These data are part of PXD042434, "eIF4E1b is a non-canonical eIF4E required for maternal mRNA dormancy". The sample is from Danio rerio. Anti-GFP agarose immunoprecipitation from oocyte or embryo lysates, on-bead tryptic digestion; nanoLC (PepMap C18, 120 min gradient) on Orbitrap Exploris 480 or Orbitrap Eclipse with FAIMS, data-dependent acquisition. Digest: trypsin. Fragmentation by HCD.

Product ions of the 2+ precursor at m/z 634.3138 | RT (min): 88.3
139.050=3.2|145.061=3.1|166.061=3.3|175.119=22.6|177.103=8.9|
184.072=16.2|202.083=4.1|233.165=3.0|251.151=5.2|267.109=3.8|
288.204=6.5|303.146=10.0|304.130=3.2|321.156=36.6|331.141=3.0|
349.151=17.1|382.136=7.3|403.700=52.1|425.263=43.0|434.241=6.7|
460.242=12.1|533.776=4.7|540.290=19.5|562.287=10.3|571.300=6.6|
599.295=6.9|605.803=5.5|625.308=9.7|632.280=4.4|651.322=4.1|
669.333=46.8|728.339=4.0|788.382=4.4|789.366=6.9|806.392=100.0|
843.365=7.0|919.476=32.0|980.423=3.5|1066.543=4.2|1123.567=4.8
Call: GSGFIHEDHLR
P(correct): 99%
Theoretical neutral mass: 1266.6105 Da
Error: +2.0 ppm
Share of listed intensity explained: 92%
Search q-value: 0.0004
Protein match: Myosin regulatory light polypeptide 9b (myl9b, Q6NVA6)
Peptide ends: one end was not made by the enzyme
Order taken from the database: none
Identified fragments:
145.061 → b2
175.119 → y1
184.072 → b3-H2O
202.083 → b3
251.151 → int(IH)
267.109 → int(HE)
288.204 → y2
321.156 → a4
331.141 → b4-H2O
349.151 → b4
382.136 → int(HED)
403.700 → y6 2+
425.263 → y3
460.242 → y7 2+
533.776 → y8 2+
540.290 → y4
562.287 → y9 2+
571.300 → a6
599.295 → b6
605.803 → y10 2+
625.308 → precursor-H2O 2+
651.322 → y5-H2O
669.333 → y5
728.339 → b7
788.382 → y6-H2O
789.366 → y6-NH3
806.392 → y6
843.365 → b8
919.476 → y7
980.423 → b9
1066.543 → y8
1123.567 → y9